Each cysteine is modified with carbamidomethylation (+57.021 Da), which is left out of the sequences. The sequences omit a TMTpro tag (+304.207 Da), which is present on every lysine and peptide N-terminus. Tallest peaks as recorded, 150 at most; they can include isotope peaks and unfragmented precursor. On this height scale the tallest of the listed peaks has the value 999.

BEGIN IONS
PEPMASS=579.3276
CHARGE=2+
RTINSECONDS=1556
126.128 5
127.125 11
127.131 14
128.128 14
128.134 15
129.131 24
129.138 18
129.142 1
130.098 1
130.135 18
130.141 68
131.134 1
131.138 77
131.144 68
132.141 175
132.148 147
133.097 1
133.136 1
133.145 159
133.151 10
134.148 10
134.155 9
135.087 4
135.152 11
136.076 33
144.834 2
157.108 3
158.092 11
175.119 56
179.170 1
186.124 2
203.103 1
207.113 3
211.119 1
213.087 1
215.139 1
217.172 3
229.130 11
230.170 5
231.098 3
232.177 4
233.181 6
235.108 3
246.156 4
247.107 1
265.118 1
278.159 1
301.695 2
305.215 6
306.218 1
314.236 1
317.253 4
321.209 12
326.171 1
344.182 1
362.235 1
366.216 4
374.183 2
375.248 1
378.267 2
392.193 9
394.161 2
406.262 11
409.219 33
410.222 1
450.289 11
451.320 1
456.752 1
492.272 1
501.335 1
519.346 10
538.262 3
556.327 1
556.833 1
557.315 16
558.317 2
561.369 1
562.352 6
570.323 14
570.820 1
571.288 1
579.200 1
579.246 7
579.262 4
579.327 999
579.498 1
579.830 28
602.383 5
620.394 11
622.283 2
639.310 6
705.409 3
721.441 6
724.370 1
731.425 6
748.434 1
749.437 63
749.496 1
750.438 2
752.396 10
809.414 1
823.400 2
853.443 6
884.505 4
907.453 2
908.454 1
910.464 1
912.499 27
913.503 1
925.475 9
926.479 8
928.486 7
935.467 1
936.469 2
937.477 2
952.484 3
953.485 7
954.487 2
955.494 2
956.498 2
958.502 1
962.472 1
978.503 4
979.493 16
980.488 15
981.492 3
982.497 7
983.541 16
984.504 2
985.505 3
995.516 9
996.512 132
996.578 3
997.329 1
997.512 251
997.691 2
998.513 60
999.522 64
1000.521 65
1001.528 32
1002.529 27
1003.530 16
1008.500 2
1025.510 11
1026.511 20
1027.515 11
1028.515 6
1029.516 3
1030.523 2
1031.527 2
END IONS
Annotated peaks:
y_1	175.119
y_2	246.156
y_3	409.219
y_4	538.262
y_5	639.310
y_6	752.396
b_1	406.262
b_2	519.346
b_3	620.394
b_4	749.437
b_5	912.499
b_6	983.541
y_1-18	157.108
y_1-17	158.092
y_2-17	229.130
y_3-17	392.193
y_5-17	622.283
b_2-18	501.335
b_3-18	602.383
b_4-18	731.425
a_1	378.267
a_4	721.441
a_5	884.505
precursor-18^2	570.323
precursor^2	579.327
internal ITE-18	326.171
internal ITE	344.182
internal TEY	394.161
immonium Y	136.076
whole tag	305.215
reporter ion	126.128
reporter ion	127.125
reporter ion	127.131
reporter ion	128.128
reporter ion	128.134
reporter ion	129.131
reporter ion	129.138
reporter ion	129.142
reporter ion	130.135
reporter ion	130.141
reporter ion	131.134
reporter ion	131.138
reporter ion	131.144
reporter ion	132.141
reporter ion	132.148
reporter ion	133.136
reporter ion	133.145
reporter ion	133.151
reporter ion	134.148
reporter ion	134.155
reporter ion	135.152
whole tag 13C	306.218
y_3 13C	410.222
precursor-18^2 13C	570.820
precursor^2 13C	579.830
b_4 13C	750.438
b_5 13C	913.503
Likeliest peptide: TITEYAR - 99%
Modifications: only the fixed ones; Formula: C45[13C]7H85N11[15N]2O16; Monoisotopic mass: 1156.6413 Da; Bond coverage: 6 of 6; Species: Mus musculus; Observed mass: 1156.641 Da; Residues whose order the peaks leave open: none

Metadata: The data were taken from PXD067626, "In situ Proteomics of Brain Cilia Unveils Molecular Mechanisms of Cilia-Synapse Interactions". The sample was taken from Mus musculus. Conditions of this sample: extract: streptavidin-enriched biotinylated proteins; fraction: fraction 4. The digestion used trypsin. The data were collected using HCD fragmentation.